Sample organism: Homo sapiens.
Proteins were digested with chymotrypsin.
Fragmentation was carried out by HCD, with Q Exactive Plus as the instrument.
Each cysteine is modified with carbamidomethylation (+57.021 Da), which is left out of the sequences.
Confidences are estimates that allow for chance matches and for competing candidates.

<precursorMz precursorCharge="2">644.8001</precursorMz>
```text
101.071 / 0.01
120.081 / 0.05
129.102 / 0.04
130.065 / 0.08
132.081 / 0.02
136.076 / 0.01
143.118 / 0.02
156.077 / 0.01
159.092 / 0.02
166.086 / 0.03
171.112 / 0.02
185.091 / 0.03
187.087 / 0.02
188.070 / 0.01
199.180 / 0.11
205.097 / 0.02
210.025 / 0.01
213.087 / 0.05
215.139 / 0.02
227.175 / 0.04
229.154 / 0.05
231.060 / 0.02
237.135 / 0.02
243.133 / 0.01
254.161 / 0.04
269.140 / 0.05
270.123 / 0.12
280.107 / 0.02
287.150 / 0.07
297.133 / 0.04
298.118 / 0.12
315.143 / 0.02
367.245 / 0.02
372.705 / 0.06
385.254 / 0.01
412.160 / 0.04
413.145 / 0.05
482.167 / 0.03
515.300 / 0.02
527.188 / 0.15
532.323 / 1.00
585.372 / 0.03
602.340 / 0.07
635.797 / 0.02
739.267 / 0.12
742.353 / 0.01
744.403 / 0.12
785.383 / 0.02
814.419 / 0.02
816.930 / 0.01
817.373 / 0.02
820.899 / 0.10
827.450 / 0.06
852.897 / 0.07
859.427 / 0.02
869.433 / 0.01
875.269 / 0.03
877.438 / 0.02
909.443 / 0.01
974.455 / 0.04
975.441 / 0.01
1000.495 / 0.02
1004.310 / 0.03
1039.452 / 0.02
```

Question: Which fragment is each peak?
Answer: 166.09 = y1 +F; 532.32 = y4 +PRL; 744.40 = y6 +PD; 372.71 = y6 2+; 859.43 = y7 +D; 974.46 = y8 +D; 315.14 = b2 +QW; 515.30 = y4-NH3; 297.13 = b2-H2O; 298.12 = b2-NH3; 412.16 = b3-H2O; 413.15 = b3-NH3; 527.19 = b4-H2O; 739.27 = b6-H2O; 101.07 = a1; 287.15 = a2; 635.80 = prec-H2O 2+; 185.09 = int DP-CO; 213.09 = int DP; 231.06 = int DD; 254.16 = int PR; 367.25 = int PRL; 120.08 = F immonium; 159.09 = W immonium

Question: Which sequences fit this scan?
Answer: QWDDPDPRLF
Est. probability: 99%

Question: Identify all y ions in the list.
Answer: y1, y4, y6, y7 and y8.

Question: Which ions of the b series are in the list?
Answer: b2.